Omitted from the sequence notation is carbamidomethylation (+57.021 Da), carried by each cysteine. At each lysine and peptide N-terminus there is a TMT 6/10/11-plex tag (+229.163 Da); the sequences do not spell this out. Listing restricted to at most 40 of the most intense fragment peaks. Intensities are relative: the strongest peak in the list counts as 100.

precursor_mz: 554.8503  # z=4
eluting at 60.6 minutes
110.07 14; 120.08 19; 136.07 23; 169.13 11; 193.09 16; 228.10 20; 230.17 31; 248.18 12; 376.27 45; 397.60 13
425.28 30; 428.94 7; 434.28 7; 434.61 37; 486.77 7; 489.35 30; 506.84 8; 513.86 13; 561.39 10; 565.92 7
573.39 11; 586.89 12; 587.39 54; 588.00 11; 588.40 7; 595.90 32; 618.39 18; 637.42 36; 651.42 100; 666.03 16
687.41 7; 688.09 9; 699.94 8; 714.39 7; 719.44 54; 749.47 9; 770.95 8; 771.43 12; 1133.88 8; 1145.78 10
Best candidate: KRALVFQPVTELK
Reliability: high, 99%
PTMs: only the fixed ones; Elemental formula: C95[13C]12H181N22[15N]3O24; Monoisotopic mass: 2215.4025 Da; Intensity explained: 53%; Backbone bonds with an ion: 8 of 12; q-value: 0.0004; From protein: ATP-dependent 6-phosphofructokinase, muscle type (Pfkm, P47857); Protein's organism: Mus musculus
What each peak is:
110.07 14 [?]; 120.08 19 [F immonium]; 136.07 23 [?]; 169.13 11 [?]; 193.09 16 [?]; 228.10 20 [?]; 230.17 31 [tag ion]; 248.18 12 [?]; 376.27 45 [y1]; 397.60 13 [?]
425.28 30 [?]; 428.94 7 [?]; 434.28 7 [?]; 434.61 37 [b7^3+]; 486.77 7 [?]; 489.35 30 [y2]; 506.84 8 [?]; 513.86 13 [b5^2+]; 561.39 10 [?]; 565.92 7 [?]
573.39 11 [?]; 586.89 12 [?]; 587.39 54 [b6^2+]; 588.00 11 [?]; 588.40 7 [?]; 595.90 32 [?]; 618.39 18 [y3]; 637.42 36 [?]; 651.42 100 [b7^2+]; 666.03 16 [?]
687.41 7 [?]; 688.09 9 [?]; 699.94 8 [b8^2+]; 714.39 7 [?]; 719.44 54 [y4]; 749.47 9 [b9^2+]; 770.95 8 [?]; 771.43 12 [?]; 1133.88 8 [?]; 1145.78 10 [?]

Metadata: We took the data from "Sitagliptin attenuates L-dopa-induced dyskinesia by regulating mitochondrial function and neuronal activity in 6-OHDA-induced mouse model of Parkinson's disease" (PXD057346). The sample under study is from Mus musculus. Recorded for this sample: run type: fraction series; material: striatum; mixed conditions: vehicle + L-dopa and sitagliptin + L-dopa; fraction: fraction 11. The protein sample was treated with trypsin for digestion. These are HCD spectra acquired on Orbitrap Exploris 240.